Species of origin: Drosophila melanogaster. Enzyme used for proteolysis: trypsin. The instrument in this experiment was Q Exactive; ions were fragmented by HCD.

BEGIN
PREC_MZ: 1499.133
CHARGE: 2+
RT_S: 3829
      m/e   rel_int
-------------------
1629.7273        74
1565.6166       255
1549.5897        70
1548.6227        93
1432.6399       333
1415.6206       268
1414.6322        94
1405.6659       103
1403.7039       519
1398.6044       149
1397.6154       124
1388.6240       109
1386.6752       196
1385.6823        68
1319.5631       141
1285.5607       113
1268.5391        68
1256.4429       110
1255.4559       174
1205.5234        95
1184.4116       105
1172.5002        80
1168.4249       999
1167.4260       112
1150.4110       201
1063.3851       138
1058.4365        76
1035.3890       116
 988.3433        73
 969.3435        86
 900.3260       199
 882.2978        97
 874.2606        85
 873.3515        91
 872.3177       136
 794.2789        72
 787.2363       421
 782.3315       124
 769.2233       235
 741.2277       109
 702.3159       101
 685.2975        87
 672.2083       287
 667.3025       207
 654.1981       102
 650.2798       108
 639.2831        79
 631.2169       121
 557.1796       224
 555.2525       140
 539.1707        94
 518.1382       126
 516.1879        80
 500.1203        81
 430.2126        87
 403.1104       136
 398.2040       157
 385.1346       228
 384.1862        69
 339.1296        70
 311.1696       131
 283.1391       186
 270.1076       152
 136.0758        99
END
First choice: FPGQTGNTSGSGNNLPVNSPGDN(+0.98)GDDDLYS - tentative, 45%
Fragment matches:
136.08 immonium Y
270.11 internal PGD
283.14 internal PGQ
311.17 internal PVN
384.19 internal PGQT
385.13 internal PGDN(+0.98)
398.20 internal PVNS
403.11 internal DN(+0.98)GD
430.21 b4
555.25 internal PGQTGN
557.18 internal PGDN(+0.98)GD
685.30 b7-17
702.32 b7
882.30 y8-17
1150.41 y11-18
1168.42 y11
1205.52 b13
1255.46 y12
1319.56 b14
1414.63 b15-18
1415.62 b15-17
1432.64 b15
1565.62 y15